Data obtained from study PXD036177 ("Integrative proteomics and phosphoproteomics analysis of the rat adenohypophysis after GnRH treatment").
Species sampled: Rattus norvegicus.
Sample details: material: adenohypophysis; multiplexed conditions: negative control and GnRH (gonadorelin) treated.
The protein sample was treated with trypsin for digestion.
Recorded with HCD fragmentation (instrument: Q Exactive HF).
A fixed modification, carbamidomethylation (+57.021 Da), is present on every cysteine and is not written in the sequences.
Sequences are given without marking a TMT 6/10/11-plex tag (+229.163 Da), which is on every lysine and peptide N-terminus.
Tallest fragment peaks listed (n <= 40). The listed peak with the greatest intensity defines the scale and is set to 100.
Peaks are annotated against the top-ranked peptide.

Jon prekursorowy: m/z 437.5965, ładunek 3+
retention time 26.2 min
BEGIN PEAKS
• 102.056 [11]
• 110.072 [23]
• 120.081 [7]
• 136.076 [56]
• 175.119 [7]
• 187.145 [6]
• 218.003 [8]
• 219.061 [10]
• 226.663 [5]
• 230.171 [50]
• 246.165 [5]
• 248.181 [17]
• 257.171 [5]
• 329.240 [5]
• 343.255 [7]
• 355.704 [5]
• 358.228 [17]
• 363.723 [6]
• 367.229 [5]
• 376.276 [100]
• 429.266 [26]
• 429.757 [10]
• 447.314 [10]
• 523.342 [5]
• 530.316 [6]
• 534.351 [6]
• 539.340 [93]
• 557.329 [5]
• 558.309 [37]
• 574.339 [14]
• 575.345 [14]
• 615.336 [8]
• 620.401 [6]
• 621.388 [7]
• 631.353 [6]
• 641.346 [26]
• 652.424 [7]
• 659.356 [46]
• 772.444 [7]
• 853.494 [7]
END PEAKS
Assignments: {"376.276": "y1", "539.340": "y2", "652.424": "y3", "358.228": "b1", "429.266": "b2", "558.309": "b3", "659.356": "b4", "772.444": "b5", "641.346": "b4-H2O", "530.316": "a3", "102.056": "imm E", "136.076": "imm Y", "230.171": "intact tag"}
Match: QAETLYK, 99%
Elemental formula: C54[13C]8H101N11[15N]2O17
Precursor mass error: +2.2 ppm
Precursor neutral mass: 1309.768 Da
Order not shown by the fragments: none